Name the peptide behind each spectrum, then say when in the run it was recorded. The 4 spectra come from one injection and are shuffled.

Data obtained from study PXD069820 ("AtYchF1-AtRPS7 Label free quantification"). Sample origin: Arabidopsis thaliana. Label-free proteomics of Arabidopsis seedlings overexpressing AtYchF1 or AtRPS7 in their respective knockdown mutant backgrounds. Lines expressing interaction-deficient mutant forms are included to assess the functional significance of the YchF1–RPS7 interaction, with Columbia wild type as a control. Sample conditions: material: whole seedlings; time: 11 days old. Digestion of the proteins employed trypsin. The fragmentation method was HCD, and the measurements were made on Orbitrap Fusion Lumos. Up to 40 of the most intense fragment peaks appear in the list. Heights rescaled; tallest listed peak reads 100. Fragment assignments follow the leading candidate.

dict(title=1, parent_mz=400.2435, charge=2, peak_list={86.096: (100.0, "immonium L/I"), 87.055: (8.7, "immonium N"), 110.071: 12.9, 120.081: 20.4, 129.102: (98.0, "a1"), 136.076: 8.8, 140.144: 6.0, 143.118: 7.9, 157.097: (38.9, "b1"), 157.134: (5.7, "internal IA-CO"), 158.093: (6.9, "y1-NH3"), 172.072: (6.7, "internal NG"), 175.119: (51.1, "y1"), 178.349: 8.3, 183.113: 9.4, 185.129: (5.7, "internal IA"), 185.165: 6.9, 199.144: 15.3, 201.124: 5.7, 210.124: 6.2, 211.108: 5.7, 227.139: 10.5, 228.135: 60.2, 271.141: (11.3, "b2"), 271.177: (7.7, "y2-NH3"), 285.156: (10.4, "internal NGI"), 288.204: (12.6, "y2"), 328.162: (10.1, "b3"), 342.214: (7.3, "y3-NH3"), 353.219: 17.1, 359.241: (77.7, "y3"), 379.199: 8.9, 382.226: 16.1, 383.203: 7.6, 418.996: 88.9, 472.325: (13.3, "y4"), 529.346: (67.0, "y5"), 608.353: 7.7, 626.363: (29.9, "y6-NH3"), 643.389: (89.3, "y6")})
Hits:
1) [Carbamyl]-LNGIALR (90%)
RT: 46.6 min

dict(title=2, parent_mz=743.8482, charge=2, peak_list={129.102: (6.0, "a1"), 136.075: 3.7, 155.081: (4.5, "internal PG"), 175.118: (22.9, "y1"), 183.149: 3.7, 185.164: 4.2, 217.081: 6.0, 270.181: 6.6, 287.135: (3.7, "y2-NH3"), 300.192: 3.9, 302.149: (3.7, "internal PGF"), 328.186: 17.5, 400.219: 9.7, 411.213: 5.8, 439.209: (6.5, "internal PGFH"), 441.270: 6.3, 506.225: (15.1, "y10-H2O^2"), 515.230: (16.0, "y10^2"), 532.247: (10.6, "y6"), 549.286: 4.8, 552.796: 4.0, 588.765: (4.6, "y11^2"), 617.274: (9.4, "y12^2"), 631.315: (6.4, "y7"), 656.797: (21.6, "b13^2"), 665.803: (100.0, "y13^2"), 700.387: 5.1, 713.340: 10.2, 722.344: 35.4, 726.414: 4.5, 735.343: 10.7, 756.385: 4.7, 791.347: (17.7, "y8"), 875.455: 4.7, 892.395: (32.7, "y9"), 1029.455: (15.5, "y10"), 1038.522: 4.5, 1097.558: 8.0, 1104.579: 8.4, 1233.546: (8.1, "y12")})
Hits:
1) [Carbamyl]-LPGFHTC[Carbamidomethyl]VGGGGER (90%)
RT: 37.5 min

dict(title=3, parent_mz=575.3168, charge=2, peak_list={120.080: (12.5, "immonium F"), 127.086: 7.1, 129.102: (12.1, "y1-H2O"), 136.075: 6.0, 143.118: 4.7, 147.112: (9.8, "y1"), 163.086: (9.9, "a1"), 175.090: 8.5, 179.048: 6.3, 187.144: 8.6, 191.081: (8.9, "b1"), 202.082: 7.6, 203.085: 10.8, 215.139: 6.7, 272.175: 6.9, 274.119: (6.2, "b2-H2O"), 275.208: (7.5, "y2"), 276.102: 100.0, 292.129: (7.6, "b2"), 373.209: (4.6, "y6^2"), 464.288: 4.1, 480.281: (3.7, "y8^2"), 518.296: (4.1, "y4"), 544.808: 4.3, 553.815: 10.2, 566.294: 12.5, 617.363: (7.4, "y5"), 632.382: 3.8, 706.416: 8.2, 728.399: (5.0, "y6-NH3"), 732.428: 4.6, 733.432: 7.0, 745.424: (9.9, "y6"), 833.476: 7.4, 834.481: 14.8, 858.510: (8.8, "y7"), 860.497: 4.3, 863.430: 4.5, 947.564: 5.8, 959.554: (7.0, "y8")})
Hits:
1) [Carbamyl]-FTLQVQDKK (85%)
RT: 30.7 min

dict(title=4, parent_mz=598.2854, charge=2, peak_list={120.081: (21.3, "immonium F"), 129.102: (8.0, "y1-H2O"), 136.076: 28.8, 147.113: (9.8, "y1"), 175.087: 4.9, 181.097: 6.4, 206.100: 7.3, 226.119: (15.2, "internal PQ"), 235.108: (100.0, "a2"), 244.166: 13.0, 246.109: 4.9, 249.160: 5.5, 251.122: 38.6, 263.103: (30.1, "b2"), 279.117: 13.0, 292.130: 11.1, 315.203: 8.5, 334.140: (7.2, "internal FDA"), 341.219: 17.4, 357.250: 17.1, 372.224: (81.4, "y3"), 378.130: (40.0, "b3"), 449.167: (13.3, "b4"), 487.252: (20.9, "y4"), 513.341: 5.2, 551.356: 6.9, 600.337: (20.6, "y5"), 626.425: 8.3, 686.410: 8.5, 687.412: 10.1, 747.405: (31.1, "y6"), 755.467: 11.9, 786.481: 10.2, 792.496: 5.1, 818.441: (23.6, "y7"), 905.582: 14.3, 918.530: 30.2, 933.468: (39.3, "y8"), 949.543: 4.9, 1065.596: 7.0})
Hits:
1) DFDAFIDPQK (99%)
RT: 47.3 min